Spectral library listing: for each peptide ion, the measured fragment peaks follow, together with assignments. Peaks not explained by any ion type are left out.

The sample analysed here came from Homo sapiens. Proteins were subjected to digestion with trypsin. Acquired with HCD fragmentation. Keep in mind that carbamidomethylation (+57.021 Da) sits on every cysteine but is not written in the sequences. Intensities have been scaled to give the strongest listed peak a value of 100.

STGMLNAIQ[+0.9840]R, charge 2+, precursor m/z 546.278
161.092 = 26 a2+
171.076 = 7 b2-H2O+
175.119 = 14 y1+
189.088 = 10 b2+
228.097 = 25 b3-H2O+
228.135 = 3 internal LN
246.109 = 25 b3+
299.174 = 3 internal LNA
304.161 = 6 y2+
417.246 = 14 y3+
488.284 = 18 y4+
585.303 = 4 y5-NH3+
602.326 = 63 y5+
715.410 = 76 y6+
846.450 = 13 y7+
903.472 = 100 y8+
Certainty: almost certain, 99%

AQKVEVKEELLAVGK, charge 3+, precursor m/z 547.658
129.102 = 100 y1-H2O+
130.086 = 11 y1-NH3+
147.113 = 20 y1+
157.097 = 5 internal VG
183.076 = 16 b2-NH3+
186.124 = 10 y2-H2O+
187.108 = 5 y2-NH3+
200.103 = 25 b2+
201.123 = 7 internal VE-CO
204.134 = 41 y2+
228.170 = 5 internal KV
229.118 = 10 internal VE
244.165 = 7 y5++
303.202 = 12 y3+
374.241 = 18 y4+
427.264 = 11 b4+
456.280 = 6 internal KVEV
481.291 = 5 y13+++
487.323 = 15 y5+
493.796 = 10 y9++
541.983 = 8 precursor-NH3+++
543.330 = 7 y10++
556.305 = 12 b5+
600.409 = 10 y6+
607.850 = 7 y11++
655.370 = 12 b6+
657.389 = 21 y12++
721.433 = 30 y13++
721.935 = 36 y13++ iso1
729.449 = 13 y7+
858.490 = 21 y8+
986.586 = 7 y9+
1085.656 = 5 y10+
Certainty: almost certain, 99%

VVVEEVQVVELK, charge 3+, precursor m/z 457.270
129.103 = 50 y1-H2O+
130.087 = 29 y1-NH3+
147.113 = 55 y1+
171.150 = 89 a2+
199.144 = 75 b2+
200.139 = 14 internal VQ-CO
201.124 = 43 internal VE-CO
228.135 = 13 internal VQ
229.119 = 79 internal VE
241.082 = 7 internal EE-H2O
242.187 = 8 y2-H2O+
259.092 = 16 internal EE
260.197 = 75 y2+
298.213 = 20 b3+
310.177 = 18 internal VVE-H2O
328.187 = 43 internal VVE
340.150 = 16 internal VEE-H2O
349.217 = 23 y6-H2O++
358.161 = 64 internal VEE
371.230 = 36 y3-H2O+
389.241 = 32 y3+
427.255 = 28 b4+
488.309 = 81 y4+
528.302 = 11 a5+
538.288 = 8 b5-H2O+
556.298 = 71 b5+
587.378 = 100 y5+
655.367 = 17 b6+
697.425 = 9 y6-H2O+
698.409 = 56 y6-NH3+
715.438 = 35 y6+
783.423 = 11 b7+
814.506 = 11 y7+
943.550 = 17 y8+
1072.597 = 12 y9+
Certainty: almost certain, 99%